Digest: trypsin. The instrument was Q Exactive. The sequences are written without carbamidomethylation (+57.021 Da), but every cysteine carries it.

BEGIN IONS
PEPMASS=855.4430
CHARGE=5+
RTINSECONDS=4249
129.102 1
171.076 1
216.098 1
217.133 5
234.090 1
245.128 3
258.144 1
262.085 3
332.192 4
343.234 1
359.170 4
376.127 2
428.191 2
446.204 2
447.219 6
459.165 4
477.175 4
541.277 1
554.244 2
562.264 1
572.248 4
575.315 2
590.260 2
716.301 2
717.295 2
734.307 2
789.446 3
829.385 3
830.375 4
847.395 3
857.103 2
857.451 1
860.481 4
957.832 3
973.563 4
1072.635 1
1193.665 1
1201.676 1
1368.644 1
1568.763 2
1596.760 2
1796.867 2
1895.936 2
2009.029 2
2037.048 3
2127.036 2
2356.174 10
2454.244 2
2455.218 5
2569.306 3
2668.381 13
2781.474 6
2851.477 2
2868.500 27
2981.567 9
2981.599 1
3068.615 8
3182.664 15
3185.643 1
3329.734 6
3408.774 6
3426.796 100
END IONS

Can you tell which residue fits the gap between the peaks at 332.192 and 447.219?
The match is asparagine (N) with deamidation: gap 115.027, residue mass 115.027.

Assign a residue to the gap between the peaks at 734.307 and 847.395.
gap=113.088; residue=leucine or isoleucine (L/I); residue mass=113.084

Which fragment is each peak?
129.102 [y1-H2O]; 216.098 [internal-TN]; 217.133 [internal-PF-CO]; 234.090 [a2]; 245.128 [internal-PF]; 258.144 [y2-NH3]; 262.085 [b2]; 332.192 [y3]; 343.234 [internal-TLK]; 359.170 [internal-PFN]; 376.127 [b3]; 446.204 [internal-PFNS]; 447.219 [y4]; 459.165 [b4-H2O]; 477.175 [b4]; 562.264 [a5]; 572.248 [b5-H2O]; 575.315 [y5]; 590.260 [b5]; 716.301 [b7-H2O]; 717.295 [b7-NH3]; 734.307 [b7]; 789.446 [y7]; 829.385 [b8-H2O]; 830.375 [b8-NH3]; 847.395 [b8]; 857.103 [y23(3+)]; 860.481 [y8]; 973.563 [y9]; 1072.635 [y10]; 1201.676 [y11]; 2037.048 [y19]; 2569.306 [y23]; 2668.381 [y24]; 2781.474 [y25]; 2851.477 [y26-NH3]; 2868.500 [y26]; 2981.599 [y27]; 3068.615 [y28]; 3182.664 [y29]; 3329.734 [y30]; 3408.774 [y31-H2O]; 3426.796 [y31]

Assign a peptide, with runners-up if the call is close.
CTNTISGIPFNSISLVNVYRPGVHCADVEVIATLKN[+0.9840]GQK, 98%